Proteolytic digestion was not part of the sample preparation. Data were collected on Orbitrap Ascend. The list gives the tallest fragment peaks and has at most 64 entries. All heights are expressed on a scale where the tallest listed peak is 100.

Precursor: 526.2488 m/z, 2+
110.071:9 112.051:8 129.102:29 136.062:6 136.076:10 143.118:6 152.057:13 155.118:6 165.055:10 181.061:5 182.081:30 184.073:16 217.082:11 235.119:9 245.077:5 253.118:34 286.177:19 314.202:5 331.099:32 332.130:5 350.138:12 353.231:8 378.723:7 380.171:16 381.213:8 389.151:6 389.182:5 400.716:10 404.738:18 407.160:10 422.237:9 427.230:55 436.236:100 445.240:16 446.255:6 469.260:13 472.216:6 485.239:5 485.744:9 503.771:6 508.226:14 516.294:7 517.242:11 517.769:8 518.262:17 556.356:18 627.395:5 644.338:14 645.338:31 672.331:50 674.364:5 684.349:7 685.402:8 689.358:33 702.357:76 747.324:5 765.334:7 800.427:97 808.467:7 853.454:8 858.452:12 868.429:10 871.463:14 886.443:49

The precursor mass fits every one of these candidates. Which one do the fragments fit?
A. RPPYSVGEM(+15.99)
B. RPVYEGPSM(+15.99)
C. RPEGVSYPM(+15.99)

Candidate B. Ion matches (b and y): 1 for A, 7 for B and 1 for C.

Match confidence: very strong
Annotation: 350.138 -> y3 +PSM(+15.99), 407.160 -> y4 +G, 353.231 -> b3 +RPV, 516.294 -> b4 +Y, 645.338 -> b5 +E, 702.357 -> b6 +G, 886.443 -> b8 +PS, 332.130 -> y3-18, 389.151 -> y4-18, 684.349 -> b6-18, 868.429 -> b8-18, 674.364 -> a6, 858.452 -> a8, 517.242 -> p-18^2+, 136.076 -> imm. Y